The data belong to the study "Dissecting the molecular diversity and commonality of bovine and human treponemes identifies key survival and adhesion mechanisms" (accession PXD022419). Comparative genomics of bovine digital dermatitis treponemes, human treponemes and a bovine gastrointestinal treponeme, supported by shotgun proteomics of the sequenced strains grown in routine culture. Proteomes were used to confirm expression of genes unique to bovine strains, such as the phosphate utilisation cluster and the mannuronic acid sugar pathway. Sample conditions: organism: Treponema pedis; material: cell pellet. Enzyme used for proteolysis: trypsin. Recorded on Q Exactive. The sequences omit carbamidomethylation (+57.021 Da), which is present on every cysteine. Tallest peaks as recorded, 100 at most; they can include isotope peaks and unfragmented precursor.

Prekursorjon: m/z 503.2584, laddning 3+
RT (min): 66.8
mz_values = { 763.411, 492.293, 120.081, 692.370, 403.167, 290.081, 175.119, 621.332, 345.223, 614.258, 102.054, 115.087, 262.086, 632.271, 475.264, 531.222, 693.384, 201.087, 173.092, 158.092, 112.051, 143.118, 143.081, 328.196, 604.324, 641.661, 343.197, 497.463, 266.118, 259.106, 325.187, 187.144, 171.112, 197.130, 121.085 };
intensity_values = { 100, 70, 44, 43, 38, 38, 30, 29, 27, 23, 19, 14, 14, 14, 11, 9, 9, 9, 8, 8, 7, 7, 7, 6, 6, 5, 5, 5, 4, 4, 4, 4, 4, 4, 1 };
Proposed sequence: CELQTLAAEFGLR (near certain)
Chemical formula: C65H106N18O21S
Theoretical neutral mass: 1506.7501 Da
Matched intensity: 92%
Cleavages seen: 10 of 12
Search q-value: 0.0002
Precursor neutral mass: 1506.753 Da
Residues the ladder does not order: C1-E2, G11-L12
Labelled peaks: y1 = 175.119 | y3 = 345.223 | y4 = 492.293 | y5 = 621.332 | y6 = 692.370 | y7 = 763.411 | b2 = 290.081 | b3 = 403.167 | b4 = 531.222 | b5 = 632.271 | y1-NH3 = 158.092 | y3-NH3 = 328.196 | y4-NH3 = 475.264 | b5-H2O = 614.258 | a2 = 262.086 | int(AA-CO) = 115.087 | int(AA) = 143.081 | int(GL-CO) = 143.118 | int(GL) = 171.112 | int(AE-CO) = 173.092 | int(AE) = 201.087 | int(LQT-H2O) = 325.187 | int(LQT) = 343.197 | immonium E = 102.054 | immonium F = 120.081 | immonium F iso1 = 121.085